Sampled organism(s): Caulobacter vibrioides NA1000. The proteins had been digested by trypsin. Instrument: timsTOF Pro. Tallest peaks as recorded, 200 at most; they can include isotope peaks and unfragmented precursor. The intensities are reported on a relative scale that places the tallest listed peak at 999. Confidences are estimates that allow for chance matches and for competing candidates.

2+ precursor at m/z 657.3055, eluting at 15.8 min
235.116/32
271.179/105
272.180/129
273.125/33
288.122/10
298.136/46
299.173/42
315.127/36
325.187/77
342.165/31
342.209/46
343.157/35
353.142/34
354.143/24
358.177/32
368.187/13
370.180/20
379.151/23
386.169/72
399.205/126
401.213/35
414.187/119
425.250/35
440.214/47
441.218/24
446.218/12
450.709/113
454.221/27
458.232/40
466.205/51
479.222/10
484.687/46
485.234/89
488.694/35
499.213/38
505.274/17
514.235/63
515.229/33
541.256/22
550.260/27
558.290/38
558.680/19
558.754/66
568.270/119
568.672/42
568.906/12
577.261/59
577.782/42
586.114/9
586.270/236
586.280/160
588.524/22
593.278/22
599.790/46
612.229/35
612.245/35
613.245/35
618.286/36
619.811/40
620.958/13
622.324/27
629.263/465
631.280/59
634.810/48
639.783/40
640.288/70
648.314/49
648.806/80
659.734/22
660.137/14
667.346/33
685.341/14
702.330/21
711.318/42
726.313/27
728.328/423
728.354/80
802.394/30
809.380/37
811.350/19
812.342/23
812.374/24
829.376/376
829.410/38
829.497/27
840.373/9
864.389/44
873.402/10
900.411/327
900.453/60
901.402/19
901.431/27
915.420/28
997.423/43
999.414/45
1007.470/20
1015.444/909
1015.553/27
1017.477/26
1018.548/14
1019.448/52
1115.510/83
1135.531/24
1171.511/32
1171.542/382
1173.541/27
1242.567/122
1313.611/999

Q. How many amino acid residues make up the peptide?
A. The peptide is 13 residues long.

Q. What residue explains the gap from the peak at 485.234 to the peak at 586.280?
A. Measured gap 101.046 versus residue mass 101.048: a match to threonine (T).

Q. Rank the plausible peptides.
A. AAGVDATVDDHSR
Posterior probability: 99%

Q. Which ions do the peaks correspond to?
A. precursor at 1313.611, y9 at 1015.444, y5 at 629.263, y6 at 728.328, y11 at 1171.542, y7 at 829.376, y8 at 900.411, y11++ at 586.270, b7 at 586.280, y3 at 399.205, y12 at 1242.567, b7-H2O at 568.270, y8++ at 450.709, b6 at 485.234, y4 at 514.235, y11-H2O++ at 577.261, y9-H2O at 997.423, b4 at 299.173, y9-H2O++ at 499.213, a7 at 558.290, y5-NH3 at 612.245, b8-H2O at 667.346, b10 at 915.420, y7-NH3 at 812.342, b8 at 685.341

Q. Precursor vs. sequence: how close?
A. The calculated m/z comes out at 657.3077, for an error of -3.3 ppm.